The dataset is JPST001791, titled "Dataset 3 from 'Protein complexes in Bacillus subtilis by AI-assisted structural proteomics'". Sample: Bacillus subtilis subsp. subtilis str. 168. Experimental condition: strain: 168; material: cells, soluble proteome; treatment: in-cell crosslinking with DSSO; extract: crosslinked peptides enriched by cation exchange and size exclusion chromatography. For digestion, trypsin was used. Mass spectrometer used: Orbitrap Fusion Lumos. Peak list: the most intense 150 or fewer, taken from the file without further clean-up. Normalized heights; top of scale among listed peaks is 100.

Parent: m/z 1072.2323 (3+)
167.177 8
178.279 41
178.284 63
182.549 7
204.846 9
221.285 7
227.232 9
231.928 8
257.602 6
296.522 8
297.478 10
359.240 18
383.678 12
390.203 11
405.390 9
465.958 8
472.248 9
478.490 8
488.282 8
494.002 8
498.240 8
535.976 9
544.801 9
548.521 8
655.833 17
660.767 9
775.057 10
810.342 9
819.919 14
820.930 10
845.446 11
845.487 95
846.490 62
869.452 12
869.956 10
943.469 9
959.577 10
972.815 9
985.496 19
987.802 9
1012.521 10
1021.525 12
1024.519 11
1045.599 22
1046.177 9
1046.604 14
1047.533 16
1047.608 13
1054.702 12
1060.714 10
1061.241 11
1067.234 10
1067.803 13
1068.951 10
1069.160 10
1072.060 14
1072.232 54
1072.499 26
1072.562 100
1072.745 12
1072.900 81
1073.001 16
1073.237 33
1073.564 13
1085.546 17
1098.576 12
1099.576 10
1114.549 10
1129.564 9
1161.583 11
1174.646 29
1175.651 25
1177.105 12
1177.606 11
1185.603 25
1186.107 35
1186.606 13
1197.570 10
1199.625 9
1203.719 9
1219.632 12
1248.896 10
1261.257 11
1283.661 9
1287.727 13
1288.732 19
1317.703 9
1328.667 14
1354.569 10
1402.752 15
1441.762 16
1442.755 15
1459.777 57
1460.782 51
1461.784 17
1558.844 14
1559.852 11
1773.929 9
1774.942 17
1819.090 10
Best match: AGKETNADVVITEIGGTVGDIESLPFLEAIR - 90%
Precursor mass error: -0.6 ppm | Bond coverage: 14 of 30 | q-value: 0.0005 | From protein: CTP synthase (pyrG, P13242) | Position in protein: 129-159 | Organism: Bacillus subtilis
Annotation: 359.240 y3 +AIR, 488.282 y4 +E, 845.487 y7 +PFL, 1045.599 y9 +SL, 1174.646 y10 +E, 1287.727 y11 +I, 1402.752 y12 +D, 1459.777 y13 +G, 1558.844 y14 +V, 1773.929 y17 +GGT, 985.496 b10, 1098.576 b11 +I, 1199.625 b12 +T, 1328.667 b13 +E, 1441.762 b14 +I, 1085.546 b22²⁺, 1185.603 b24²⁺ +SL, 655.833 b13-H2O²⁺, 819.919 b17-H2O²⁺, 869.452 b18-H2O²⁺, 1012.521 b21-NH3²⁺, 1072.232 precursor³⁺, 390.203 int FLE, 846.490 y7+i, 869.956 b18-H2O²⁺+i, 1046.604 y9+i, 1047.608 y9+2i, 1072.562 precursor³⁺+i, 1072.900 precursor³⁺+2i, 1073.237 precursor³⁺+3i, 1099.576 b11+i, 1175.651 y10+i, 1186.107 b24²⁺+i, 1186.606 b24²⁺+2i, 1288.732 y11+i, 1442.755 b14+i, 1460.782 y13+i, 1461.784 y13+2i, 1559.852 y14+i, 1774.942 y17+i